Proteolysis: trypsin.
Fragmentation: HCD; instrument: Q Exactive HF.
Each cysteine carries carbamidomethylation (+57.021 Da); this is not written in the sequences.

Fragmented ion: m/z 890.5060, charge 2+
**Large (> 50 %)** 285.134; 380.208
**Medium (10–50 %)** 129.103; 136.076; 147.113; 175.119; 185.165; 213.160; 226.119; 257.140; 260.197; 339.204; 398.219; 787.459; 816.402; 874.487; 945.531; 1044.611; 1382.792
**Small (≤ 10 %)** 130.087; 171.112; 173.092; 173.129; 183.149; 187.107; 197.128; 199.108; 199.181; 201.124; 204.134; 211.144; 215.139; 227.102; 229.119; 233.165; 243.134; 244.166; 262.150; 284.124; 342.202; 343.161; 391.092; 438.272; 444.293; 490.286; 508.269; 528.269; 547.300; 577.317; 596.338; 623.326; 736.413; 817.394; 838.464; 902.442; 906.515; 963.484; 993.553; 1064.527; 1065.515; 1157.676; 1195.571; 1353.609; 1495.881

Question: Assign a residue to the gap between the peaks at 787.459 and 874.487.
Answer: Observed 87.028, residue mass 87.032, matched to serine (S).

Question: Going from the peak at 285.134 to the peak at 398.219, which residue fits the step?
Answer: The gap comes to 113.085. The residue that fits is leucine or isoleucine (L/I), residue mass 113.084.

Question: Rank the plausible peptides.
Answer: HFLPQIVASPISTELK (confidence 0.99)

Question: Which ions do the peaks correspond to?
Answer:
| m/z | ion |
|---|---|
| 129.10 | y1-H2O |
| 130.09 | y1-NH3 |
| 147.11 | y1 |
| 171.11 | internal-VA |
| 173.13 | internal-IS-CO |
| 183.15 | internal-LP-CO |
| 185.17 | internal-IV-CO |
| 201.12 | internal-IS |
| 211.14 | internal-LP |
| 213.16 | internal-IV |
| 215.14 | internal-EL-CO |
| 226.12 | internal-PQ |
| 243.13 | internal-EL |
| 257.14 | a2 |
| 260.20 | y2 |
| 285.13 | b2 |
| 339.20 | internal-LPQ |
| 380.21 | b3-H2O |
| 398.22 | b3 |
| 438.27 | internal-PQIV |
| 490.29 | y4 |
| 528.27 | internal-PISTE |
| 577.32 | y5 |
| 596.34 | internal-PQIVAS |
| 623.33 | b5 |
| 736.41 | b6 |
| 787.46 | y7 |
| 874.49 | y8 |
| 906.52 | b8 |
| 945.53 | y9 |
| 993.55 | b9 |
| 1044.61 | y10 |
| 1157.68 | y11 |
| 1382.79 | y13 |
| 1495.88 | y14 |